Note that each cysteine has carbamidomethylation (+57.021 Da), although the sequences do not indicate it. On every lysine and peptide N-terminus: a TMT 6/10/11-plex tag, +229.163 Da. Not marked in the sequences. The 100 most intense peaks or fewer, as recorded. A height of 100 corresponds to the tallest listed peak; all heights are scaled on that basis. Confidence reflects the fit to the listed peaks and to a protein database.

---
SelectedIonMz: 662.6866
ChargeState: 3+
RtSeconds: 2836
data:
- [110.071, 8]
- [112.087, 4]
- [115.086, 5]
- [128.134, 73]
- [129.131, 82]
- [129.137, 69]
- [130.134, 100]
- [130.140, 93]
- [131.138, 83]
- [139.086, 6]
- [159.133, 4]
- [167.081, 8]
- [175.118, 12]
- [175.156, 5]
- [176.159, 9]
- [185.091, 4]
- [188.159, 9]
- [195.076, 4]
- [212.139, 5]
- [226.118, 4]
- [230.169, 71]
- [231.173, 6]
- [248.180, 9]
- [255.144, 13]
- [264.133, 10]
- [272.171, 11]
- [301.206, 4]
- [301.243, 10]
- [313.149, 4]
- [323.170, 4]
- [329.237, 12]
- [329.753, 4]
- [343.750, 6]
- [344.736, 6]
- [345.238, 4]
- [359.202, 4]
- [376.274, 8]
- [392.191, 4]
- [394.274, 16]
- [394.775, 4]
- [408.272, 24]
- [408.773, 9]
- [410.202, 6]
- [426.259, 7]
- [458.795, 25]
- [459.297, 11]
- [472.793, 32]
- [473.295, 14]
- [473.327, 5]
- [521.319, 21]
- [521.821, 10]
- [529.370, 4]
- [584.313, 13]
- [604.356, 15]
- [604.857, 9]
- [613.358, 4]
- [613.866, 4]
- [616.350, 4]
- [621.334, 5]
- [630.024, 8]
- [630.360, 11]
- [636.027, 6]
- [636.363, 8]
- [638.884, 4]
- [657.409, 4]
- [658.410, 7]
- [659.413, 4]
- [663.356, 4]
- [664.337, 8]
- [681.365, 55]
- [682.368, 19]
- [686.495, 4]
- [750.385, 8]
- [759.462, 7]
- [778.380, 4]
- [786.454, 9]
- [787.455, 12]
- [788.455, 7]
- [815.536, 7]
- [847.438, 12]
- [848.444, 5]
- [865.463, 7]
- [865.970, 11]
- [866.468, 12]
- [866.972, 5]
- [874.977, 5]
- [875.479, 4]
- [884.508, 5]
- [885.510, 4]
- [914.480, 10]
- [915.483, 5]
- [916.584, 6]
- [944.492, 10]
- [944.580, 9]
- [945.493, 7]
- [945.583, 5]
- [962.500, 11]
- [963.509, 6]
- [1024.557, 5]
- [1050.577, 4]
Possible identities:
1. VKEEPPS(ph)PPQSPR - confident
Formula: C79[13C]8H143N20[15N]2O28P; Theoretical neutral mass: 1985.0389 Da; Source protein: Heat shock factor protein 1 (HSF1, Q00613); Position in protein: 297-309; Stretches of unproven order: P6-S7, P9-Q10
Interpreted peaks:
y1	175.118
y2	272.171
y3	359.202
y5	584.313
y6	681.365
b1	329.237
b2	686.495
b2^2	343.750
b3	815.536
b3^2	408.272
b4	944.580
b4^2	472.793
b5^2	521.319
y2-NH3	255.144
y6-NH3	664.337
y8-H3PO4	847.438
y9-H3PO4	944.492
b7-H3PO4^2	604.356
a1	301.243
a4	916.584
precursor-H3PO4^3	630.024
internal-PQS	313.149
internal-PPQ	323.170
internal-PPQS	410.202
internal-KEE	616.350
imm. R-NH3	112.087
tag ion	230.169
reporter ion	128.134
reporter ion	129.131
reporter ion	129.137
reporter ion	130.134
reporter ion	130.140
reporter ion	131.138
tag ion+i	231.173
b3^2+i	408.773
b4^2+i	473.295
b5^2+i	521.821
b7-H3PO4^2+i	604.857
precursor-H3PO4^3+i	630.360
y6+i	682.368
y8-H3PO4+i	848.444
y9-H3PO4+i	945.493
b4+i	945.583

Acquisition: The sample was sourced from Homo sapiens. Sample conditions: strain: KKU-100; material: biliary tract cancer cells; extract: IMAC phosphopeptide enrichment. Digestion protease: trypsin. Instrument for these spectra: Q Exactive.